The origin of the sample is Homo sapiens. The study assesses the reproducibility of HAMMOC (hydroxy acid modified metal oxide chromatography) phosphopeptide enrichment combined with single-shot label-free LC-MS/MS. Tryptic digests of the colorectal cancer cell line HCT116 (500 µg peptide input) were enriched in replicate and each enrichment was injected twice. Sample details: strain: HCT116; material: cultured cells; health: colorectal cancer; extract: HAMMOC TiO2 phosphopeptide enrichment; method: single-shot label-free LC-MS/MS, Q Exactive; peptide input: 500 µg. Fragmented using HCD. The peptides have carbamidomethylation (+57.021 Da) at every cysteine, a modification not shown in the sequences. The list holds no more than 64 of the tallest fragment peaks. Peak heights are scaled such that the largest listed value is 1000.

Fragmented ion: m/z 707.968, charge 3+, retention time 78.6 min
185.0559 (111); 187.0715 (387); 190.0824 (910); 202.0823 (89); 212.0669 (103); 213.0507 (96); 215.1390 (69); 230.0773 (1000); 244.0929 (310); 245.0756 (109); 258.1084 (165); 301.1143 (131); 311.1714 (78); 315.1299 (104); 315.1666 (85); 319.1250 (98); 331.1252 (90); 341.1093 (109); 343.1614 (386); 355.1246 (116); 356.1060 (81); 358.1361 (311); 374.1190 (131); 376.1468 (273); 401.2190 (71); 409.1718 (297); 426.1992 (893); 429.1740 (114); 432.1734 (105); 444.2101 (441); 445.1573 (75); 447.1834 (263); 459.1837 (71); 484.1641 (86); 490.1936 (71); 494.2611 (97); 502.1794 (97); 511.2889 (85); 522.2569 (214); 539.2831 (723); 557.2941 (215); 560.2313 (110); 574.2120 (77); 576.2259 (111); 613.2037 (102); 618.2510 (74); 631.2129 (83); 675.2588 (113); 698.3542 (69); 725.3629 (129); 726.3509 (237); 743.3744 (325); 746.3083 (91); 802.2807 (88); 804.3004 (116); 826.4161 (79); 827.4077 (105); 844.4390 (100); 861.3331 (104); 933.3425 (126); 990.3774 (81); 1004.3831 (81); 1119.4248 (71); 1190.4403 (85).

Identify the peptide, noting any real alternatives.
* DNLTLWTSDQQDEEAGEGN, 99%

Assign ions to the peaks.
b(2)+ = 230.0773, y(2)+ = 190.0824, b(4)-H2O+ = 426.1992, b(5)-H2O+ = 539.2831, b(4)+ = 444.2101, internal GE = 187.0715, b(3)+ = 343.1614, b(6)+ = 743.3744, y(4)-H2O+ = 358.1361, internal DQ = 244.0929, y(4)+ = 376.1468, y(5)+ = 447.1834, b(6)-NH3+ = 726.3509, b(5)+ = 557.2941, internal EAG = 258.1084, y(3)-H2O+ = 301.1143, internal DEE = 374.1190, b(6)-H2O+ = 725.3629, y(5)-H2O+ = 429.1740, y(6)+ = 576.2259, internal DE = 245.0756, internal TSDQ = 432.1734, internal AGEG = 315.1299, b(2)-H2O+ = 212.0669, y(3)+ = 319.1250, internal QDEE = 502.1794, b(2)-NH3+ = 213.0507, internal SDQ = 331.1252, a(2)+ = 202.0823, y(8)-H2O+ = 802.2807, a(3)+ = 315.1666, b(7)-H2O+ = 826.4161, internal DEEA = 445.1573, internal WTSD = 490.1936, internal TLW = 401.2190, internal SDQQ = 459.1837, internal LT = 215.1390

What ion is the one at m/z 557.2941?
The m/z 557.2941 peak is b(5)+, meaning the first 5 residues (DNLTL), charge 1+.

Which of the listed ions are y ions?
y2, y3, y4, y5 and y6.